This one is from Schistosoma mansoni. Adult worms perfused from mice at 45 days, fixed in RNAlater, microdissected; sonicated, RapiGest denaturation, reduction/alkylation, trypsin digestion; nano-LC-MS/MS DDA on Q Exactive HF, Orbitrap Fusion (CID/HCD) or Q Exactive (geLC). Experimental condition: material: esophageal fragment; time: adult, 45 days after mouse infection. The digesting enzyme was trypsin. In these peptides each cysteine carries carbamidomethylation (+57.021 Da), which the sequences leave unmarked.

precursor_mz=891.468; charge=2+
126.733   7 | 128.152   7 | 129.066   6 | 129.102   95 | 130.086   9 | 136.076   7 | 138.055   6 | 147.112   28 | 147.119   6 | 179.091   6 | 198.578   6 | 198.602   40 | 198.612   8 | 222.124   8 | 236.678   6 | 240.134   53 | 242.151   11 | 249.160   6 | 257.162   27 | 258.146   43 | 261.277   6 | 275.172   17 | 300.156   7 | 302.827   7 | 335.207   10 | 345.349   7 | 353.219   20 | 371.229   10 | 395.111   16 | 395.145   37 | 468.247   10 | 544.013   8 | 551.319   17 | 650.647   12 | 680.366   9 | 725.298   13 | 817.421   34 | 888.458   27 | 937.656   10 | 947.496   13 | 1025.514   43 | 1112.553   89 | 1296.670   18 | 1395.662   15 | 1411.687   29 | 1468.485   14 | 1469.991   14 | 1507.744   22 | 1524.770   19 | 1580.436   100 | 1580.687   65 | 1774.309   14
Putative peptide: EKLDALSHAHEYLQK
Certainty: 0.90
Modified residues: none
From protein: Putative gelsolin (G4VIJ1)
Location: 325-339
Organism: Schistosoma mansoni
Neutral mass: 1780.921 Da
Residues the ladder does not order: E1-K2, A5-L6, Y12-L13
Peak identities:
129.102 y1-H2O
1112.553 y9
240.134 b2-H2O
1025.514 y8
258.146 b2
817.421 y6
1411.687 y12
147.112 y1
257.162 y2-H2O
888.458 y7
1507.744 b13
353.219 b3-H2O
1524.770 y13
1296.670 y11
551.319 y4
275.172 y2
947.496 b9-H2O
242.151 internal-LQ
371.229 b3
468.247 b4-H2O
680.366 y5
130.086 y1-NH3
136.076 Y immonium
300.156 internal-LDA